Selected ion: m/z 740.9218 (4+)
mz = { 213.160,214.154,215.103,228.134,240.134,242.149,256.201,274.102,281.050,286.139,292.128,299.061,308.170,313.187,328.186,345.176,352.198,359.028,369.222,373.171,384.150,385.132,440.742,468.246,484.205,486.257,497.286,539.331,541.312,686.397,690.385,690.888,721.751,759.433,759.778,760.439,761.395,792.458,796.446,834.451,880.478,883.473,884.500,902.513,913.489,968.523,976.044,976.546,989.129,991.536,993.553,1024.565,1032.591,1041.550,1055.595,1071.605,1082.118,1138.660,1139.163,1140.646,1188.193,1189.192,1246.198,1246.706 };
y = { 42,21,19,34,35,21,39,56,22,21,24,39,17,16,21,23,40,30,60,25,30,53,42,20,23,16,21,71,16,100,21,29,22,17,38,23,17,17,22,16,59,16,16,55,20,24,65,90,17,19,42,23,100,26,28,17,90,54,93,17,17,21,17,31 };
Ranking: {"ALQSADVIVLFGARLNWILH(cam)FGLPPR": "90%"}
Molecular formula: C140H218N38O33; Calculated monoisotopic mass: 2959.6549 Da; Precursor mass error: +1.1 ppm; Bonds covered: 13 of 25; Precursor neutral mass: 2959.658 Da; Stretches of unproven order: A1-Q3, S4-D6, G12-R14, L15-I18, G22-L23, P24-R26
Peak labels:
  369.222 y3
  539.331 y5
  686.397 y6
  880.478 y7
  440.742 y7++
  993.553 y8
  497.286 y8++
  760.439 y12++
  902.513 y15++
  976.044 y16++
  1032.591 y17++
  1082.118 y18++
  721.751 y18+++
  1138.660 y19++
  759.433 y19+++
  1188.193 y20++
  792.458 y20+++
  313.187 b3
  352.198 y3-NH3
  976.546 y8-NH3
  1140.646 b11-NH3
  213.160 int(VI)
  214.154 int(LQ-CO)
  215.103 int(DV)
  228.134 int(LN)
  242.149 int(LQ)
  274.102 int(SAD)
  286.139 int(ADV)
  308.170 int(LH(cam))
  328.186 int(DVI)
  373.171 int(SADV)
  1139.163 y19++ isotope

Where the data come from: Sample details: genotype: wild type. For digestion, trypsin was used. Fragmentation mode: HCD.